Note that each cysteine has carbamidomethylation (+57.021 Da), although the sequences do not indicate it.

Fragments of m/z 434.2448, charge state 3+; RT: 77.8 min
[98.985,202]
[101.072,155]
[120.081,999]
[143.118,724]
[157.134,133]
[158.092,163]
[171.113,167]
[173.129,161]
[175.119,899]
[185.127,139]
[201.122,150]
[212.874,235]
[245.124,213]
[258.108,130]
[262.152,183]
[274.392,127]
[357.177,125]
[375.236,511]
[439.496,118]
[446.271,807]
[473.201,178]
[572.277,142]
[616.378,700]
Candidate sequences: {"NTQEVIGLALSR": "99%"}
Molecular formula: C55H97N17O19
Theoretical neutral mass: 1299.7147 Da
Precursor error: -1.6 ppm
Share of listed intensity explained: 73%
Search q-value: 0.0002
Neutral mass: 1299.713 Da
Identified fragments:
- 101.07: Imm-Q
- 143.12: internal IG-28
- 158.09: y1-17
- 171.11: internal IG
- 173.13: internal LS-28
- 175.12: y1
- 201.12: internal LS
- 245.12: y2-17
- 258.11: internal QE
- 262.15: y2
- 357.18: internal QEV
- 375.24: y3
- 446.27: y4
- 473.20: b4
- 572.28: b5
- 616.38: y6

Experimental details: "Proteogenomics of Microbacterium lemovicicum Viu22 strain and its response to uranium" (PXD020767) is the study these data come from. The sample was prepared from Microbacterium sp. LEw-1055. Proteins separated by SDS-PAGE, bands sliced and digested with trypsin; peptides analysed by nanoLC-MS/MS on a Q Exactive HF with a 180-min gradient. Recorded for this sample: strain: Viu22. Cleavage enzyme: trypsin. The instrument in this experiment was Q Exactive HF.